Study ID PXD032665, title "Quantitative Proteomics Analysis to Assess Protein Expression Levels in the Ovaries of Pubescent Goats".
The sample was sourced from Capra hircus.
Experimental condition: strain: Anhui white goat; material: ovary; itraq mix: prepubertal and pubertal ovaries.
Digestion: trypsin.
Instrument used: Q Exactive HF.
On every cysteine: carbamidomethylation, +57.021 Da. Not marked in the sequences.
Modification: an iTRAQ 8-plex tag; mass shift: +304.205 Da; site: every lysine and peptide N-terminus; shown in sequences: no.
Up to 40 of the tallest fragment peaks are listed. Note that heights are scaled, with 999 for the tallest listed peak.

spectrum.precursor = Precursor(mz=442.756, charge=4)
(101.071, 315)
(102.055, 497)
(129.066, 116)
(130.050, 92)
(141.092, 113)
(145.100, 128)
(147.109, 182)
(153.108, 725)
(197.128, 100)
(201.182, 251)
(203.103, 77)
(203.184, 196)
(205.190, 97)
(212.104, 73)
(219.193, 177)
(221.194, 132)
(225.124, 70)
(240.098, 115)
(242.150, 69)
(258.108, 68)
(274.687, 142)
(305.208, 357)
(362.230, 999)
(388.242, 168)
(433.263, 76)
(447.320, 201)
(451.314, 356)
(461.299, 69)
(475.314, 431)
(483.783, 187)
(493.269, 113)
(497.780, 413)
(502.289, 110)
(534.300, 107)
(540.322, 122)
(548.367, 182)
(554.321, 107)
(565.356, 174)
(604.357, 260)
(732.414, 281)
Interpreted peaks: 451.31 y(1) +K, 565.36 y(2) +N, 362.23 b(1) +G, 475.31 b(2) +L, 604.36 b(3) +E, 732.41 b(4) +Q, 447.32 a(2), 101.07 imm. Q, 102.06 imm. E, 305.21 intact tag
Best hit: GLEQLQTENK
Estimated confidence: 99%
Modified residues: only the fixed ones | Molecular formula: C62[13C]14H130N20[15N]2O25 | Bond coverage: 6 of 9 | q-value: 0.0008 | Precursor neutral mass: 1766.995 Da | Stretches of unproven order: L5-E8